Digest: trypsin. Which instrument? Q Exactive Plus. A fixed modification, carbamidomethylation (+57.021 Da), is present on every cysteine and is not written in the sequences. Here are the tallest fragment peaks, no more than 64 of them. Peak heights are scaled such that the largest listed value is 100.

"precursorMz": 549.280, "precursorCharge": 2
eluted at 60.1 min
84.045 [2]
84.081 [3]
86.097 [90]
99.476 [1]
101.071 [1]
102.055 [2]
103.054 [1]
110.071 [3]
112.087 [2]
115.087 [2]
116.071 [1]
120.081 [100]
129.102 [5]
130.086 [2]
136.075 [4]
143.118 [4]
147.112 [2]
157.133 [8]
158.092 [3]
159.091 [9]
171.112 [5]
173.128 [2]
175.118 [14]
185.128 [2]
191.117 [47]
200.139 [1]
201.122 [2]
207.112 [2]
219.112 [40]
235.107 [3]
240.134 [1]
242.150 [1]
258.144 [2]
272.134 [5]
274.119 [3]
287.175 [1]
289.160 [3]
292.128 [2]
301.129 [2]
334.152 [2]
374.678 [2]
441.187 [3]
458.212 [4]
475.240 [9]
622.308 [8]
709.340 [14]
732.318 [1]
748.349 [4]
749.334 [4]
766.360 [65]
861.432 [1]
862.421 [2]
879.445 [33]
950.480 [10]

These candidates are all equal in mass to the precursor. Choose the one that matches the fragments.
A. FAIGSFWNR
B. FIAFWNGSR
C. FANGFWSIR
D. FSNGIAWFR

A, namely FAIGSFWNR. A count of matched b and y ions gives 9 for A, 3 for B, 4 for C and 3 for D.

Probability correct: 99%
Assigned peaks: y1 175.12; y2 289.16; y3 475.24; y4 622.31; y5 709.34; y6 766.36; y7 879.45; y8 950.48; b2 219.11; y1-17 158.09; y2-17 272.13; y3-17 458.21; y6-18 748.35; y6-17 749.33; y6-18^2 374.68; y7-18 861.43; y7-17 862.42; a2 191.12; internal IG-28 143.12; internal AI-28 157.13; internal IG 171.11; internal AI 185.13; internal SF-28 207.11; internal SF 235.11; internal IGS-18 240.13; internal AIG 242.15; internal IGS 258.14; internal GSF-18 274.12; internal GSF 292.13; internal WN 301.13; internal FW 334.15; immonium L/I 86.10; immonium R-17 112.09; immonium F 120.08; immonium W 159.09